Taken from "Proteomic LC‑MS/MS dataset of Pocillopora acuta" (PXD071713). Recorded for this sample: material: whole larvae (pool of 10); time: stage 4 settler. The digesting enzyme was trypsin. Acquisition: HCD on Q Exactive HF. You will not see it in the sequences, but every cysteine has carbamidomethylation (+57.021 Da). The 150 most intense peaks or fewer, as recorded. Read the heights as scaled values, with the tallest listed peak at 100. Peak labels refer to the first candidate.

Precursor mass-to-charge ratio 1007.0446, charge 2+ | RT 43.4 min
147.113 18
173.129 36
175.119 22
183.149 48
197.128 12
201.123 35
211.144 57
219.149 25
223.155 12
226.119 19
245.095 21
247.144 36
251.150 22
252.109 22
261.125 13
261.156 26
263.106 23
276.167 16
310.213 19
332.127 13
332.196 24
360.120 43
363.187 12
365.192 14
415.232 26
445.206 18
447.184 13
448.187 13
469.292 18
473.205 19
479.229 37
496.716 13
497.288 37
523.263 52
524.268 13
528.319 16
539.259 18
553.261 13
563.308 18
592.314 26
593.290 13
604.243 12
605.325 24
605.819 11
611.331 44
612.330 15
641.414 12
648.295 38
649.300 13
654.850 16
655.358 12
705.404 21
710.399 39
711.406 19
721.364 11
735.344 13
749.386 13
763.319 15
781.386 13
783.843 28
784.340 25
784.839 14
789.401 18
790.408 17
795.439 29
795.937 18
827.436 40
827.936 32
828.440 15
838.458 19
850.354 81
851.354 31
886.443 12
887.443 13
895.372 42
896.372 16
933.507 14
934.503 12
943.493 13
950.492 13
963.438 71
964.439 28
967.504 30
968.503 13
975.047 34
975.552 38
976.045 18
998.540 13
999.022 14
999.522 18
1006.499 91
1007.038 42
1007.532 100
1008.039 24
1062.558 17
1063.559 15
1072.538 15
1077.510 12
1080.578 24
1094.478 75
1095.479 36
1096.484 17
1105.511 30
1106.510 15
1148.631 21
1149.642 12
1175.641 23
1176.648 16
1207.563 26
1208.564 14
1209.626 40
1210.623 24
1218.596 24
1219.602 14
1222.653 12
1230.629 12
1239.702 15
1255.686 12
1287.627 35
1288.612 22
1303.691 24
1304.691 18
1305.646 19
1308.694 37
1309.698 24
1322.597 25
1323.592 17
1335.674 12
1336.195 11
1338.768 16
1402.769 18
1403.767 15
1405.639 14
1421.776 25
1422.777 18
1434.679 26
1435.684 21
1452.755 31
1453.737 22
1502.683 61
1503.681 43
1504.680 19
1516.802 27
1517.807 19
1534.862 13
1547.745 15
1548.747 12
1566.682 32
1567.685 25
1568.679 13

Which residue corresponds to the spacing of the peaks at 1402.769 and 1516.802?
The residue matching the gap of 114.033 is asparagine (N), residue mass 114.043.

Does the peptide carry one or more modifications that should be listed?
Yes; oxidation on M14.

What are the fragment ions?
y1+	147.113
a2+	219.149
b2+	247.144
y2+	261.156
y3+	332.196
int IHN	365.192
y4-CH4SO+	415.232
a4+	469.292
y4+	479.229
b4+	497.288
y5+	592.314
b5+	611.331
b5+ isotope	612.330
b11++	654.850
y6+	705.404
b6+	710.399
b6+ isotope	711.406
y14-CH4SO++	795.439
y14-CH4SO++ isotope	795.937
y14++	827.436
y14++ isotope	827.936
y14++ 2nd isotope	828.440
b7+	838.458
y8+	933.507
y8+ isotope	934.503
b8+	967.504
b8+ isotope	968.503
precursor-CH4SO++	975.047
precursor-CH4SO++ isotope	975.552
precursor-CH4SO++ 2nd isotope	976.045
precursor-NH3++	998.540
b9+	1080.578
y10+	1175.641
y10+ isotope	1176.648
b10+	1209.626
b10+ isotope	1210.623
y11-CH4SO+	1239.702
y11+	1303.691
y11+ isotope	1304.691
b11+	1308.694
b11+ isotope	1309.698
y12-CH4SO+	1338.768
y12+	1402.769
y12+ isotope	1403.767
b12+	1421.776
b12+ isotope	1422.777
y13+	1516.802
y13+ isotope	1517.807
b13+	1534.862

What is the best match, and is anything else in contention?
FVIHNVQELEVLLM[Oxidation]ANK, high, 99%
Apparently also in the isolation window: ASVHQPDCPLLSFPM[Oxidation]DIM[Oxidation]ISDTEKTR, 3+, precursor 1007.47. Ions: y1+ 175.119, y2+ 276.167, b5+ 523.263, b7+ 735.344, b8+ 895.372, b10+ 1105.511, b11+ 1218.596